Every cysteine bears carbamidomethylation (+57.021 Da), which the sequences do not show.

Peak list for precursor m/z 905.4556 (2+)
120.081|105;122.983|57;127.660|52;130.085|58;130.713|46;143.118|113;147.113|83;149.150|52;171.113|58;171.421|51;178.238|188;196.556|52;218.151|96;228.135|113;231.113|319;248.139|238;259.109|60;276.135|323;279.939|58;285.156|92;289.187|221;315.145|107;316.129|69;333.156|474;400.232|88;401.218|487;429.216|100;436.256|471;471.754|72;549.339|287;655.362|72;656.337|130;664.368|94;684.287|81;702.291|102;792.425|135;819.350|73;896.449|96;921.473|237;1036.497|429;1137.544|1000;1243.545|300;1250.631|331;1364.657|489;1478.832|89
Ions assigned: 147.113 y1, 218.151 y2, 289.187 y3, 436.256 y4, 549.339 y5, 664.368 y6, 792.425 y8, 921.473 y9, 1036.497 y10, 1137.544 y11, 1250.631 y12, 276.135 b2, 333.156 b3, 130.085 y1-NH3, 259.109 b2-NH3, 315.145 b3-H2O, 316.129 b3-NH3, 429.216 b4-NH3, 655.362 b6-H2O, 656.337 b6-NH3, 248.139 a2, 896.449 p-H2O^2, 143.118 int(GI-CO), 171.113 int(GI), 228.135 int(IN), 285.156 int(GIN), 120.081 F immonium
ID: QFGINLTDEGADIFAAK
Confidence: firm
Elemental formula: C81H124N20O27
Protein's organism: Trichoplusia ni
Order taken from the database: Q1-F2, I4-N5, G10-A11

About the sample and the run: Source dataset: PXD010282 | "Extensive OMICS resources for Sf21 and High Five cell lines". Organisms in this study: Spodoptera frugiperda and Trichoplusia ni. Experimental condition: strain: High Five; material: cells; extract: tryptic peptides, high pH reversed-phase prefractionated; method: MaxQuant Andromeda peak list, HCD FTMS. The digest was prepared with trypsin. Processing: isotope clusters collapsed and converted to charge 1; other peaks left as measured.